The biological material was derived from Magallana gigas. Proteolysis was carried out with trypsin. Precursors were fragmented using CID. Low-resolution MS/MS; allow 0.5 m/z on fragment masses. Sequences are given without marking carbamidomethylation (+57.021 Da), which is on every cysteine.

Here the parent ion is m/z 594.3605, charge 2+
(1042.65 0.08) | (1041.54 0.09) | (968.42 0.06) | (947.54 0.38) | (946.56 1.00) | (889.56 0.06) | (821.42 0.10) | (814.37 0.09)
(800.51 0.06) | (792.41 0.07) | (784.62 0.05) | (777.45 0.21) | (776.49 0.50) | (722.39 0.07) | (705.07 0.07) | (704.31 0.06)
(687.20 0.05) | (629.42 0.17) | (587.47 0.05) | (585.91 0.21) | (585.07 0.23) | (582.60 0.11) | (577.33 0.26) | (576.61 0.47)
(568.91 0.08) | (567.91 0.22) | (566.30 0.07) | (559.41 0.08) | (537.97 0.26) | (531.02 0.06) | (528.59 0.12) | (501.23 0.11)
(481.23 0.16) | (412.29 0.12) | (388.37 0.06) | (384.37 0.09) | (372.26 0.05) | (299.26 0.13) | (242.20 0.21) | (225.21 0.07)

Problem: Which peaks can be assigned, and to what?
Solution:
mz,ion
225.21,b2-17
242.20,b2
299.26,b3
384.37,a4
388.37,y3
412.29,b4
501.23,y4
537.97,y9^2+
559.41,b5
629.42,y5
776.49,y6
777.45,y6 M+1
800.51,b7
889.56,y7
946.56,y8
947.54,y8 M+1
1041.54,b9

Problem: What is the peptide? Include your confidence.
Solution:
  LQGLFQLLQK	0.99

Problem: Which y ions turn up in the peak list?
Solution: y3, y4, y5, y6, y7, y8 and y9.

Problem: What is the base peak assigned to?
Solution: Assignment for m/z 946.56: y8, i.e. the last 8 residues (GLFQLLQK), charge 1+.

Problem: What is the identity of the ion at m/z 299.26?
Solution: Assignment for m/z 299.26: b3, i.e. the first 3 residues (LQG), charge 1+.

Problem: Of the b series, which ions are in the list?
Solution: b2, b3, b4, b5, b7 and b9.